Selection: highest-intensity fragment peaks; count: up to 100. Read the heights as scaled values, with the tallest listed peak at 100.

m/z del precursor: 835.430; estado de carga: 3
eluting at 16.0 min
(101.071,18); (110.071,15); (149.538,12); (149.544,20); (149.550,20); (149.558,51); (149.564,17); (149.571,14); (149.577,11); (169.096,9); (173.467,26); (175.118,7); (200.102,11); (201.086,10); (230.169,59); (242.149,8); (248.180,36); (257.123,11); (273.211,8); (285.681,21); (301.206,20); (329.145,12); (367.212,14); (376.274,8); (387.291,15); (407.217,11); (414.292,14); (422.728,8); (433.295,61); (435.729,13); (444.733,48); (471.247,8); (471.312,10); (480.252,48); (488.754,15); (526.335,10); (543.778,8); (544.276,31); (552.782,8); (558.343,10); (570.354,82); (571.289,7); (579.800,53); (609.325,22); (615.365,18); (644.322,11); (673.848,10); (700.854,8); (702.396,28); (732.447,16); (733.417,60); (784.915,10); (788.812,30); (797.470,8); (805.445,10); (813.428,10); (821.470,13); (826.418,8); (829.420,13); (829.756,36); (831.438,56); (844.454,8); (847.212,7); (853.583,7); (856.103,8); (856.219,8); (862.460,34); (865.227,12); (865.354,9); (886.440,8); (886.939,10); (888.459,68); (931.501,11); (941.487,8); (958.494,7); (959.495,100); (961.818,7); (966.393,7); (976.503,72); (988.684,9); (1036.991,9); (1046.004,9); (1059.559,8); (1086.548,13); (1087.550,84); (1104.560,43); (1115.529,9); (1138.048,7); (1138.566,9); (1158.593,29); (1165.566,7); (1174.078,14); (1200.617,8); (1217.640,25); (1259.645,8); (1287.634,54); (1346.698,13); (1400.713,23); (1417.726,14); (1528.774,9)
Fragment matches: y1 +K[+229.1629] 376.274; y2 +H[+57.0215] 570.354; y2 2+ 285.681; y3 +Y 733.417; y3 2+ 367.212; y4 +E 862.460; y5 +N 976.503; y5 2+ 488.754; y6 +Q 1104.560; y6 2+ 552.782; y7 +L 1217.640; y7 2+ 609.325; y8 +E 1346.698; y8 2+ 673.848; y9 +A 1417.726; y17 2+ 1046.004; b1 +[+229.1629]-A 301.206; b2 +I 414.292; b3 +G 471.312; b4 +S 558.343; b5 +G 615.365; b6 +S 702.396; b7 +E 831.438; b8 +G 888.459; b9 +A 959.495; b10 +Q 1087.550; b11 +A 1158.593; b12 +E 1287.634; b13 +L 1400.713; b14 +Q 1528.774; y4-H2O 844.454; y4-H2O 2+ 422.728; y5-H2O 958.494; y6-H2O 1086.548; y6-H2O 2+ 543.778; y6-NH3 2+ 544.276; y7-NH3 1200.617; y9-NH3 2+ 700.854; y17-H2O 2+ 1036.991; b7-H2O 813.428; b9-H2O 941.487; a1 273.211; a9 931.501; a10 1059.559; a12 1259.645; parent-H2O 3+ 829.420; parent-NH3 3+ 829.756; internal-AQ 200.102; internal-AE 201.086; internal-LQ 242.149; internal-GAQ 257.123; internal-QAE 329.145; imm Q 101.071; imm H 110.071; intact tag 230.169
Match: [+229.1629]-AIGSGSEGAQAELQNEYH[+57.0215]K[+229.1629]
Conf.: 0.90
Mods: a TMT 6/10/11-plex tag on the N-terminus, carbamidomethylation on H18 and a TMT 6/10/11-plex tag on K19
Matched intensity: 64%
Cleavages seen: 18 of 18
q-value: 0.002
Organism: Chaetomium thermophilum
Neutral mass: 2503.268 Da

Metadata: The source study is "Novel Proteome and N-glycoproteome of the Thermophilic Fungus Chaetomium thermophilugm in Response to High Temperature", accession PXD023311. This sample is of Thermochaetoides thermophila origin. Conditions of this sample: strain: CGMCC 3.17990; material: mycelium; medium: CCM medium; time: 3 days growth; temperature: 30, 50 and 55 °C mixed in one TMT set; fraction: 7. Proteolysis: trypsin. Fragmentation: HCD; instrument: Q Exactive Plus.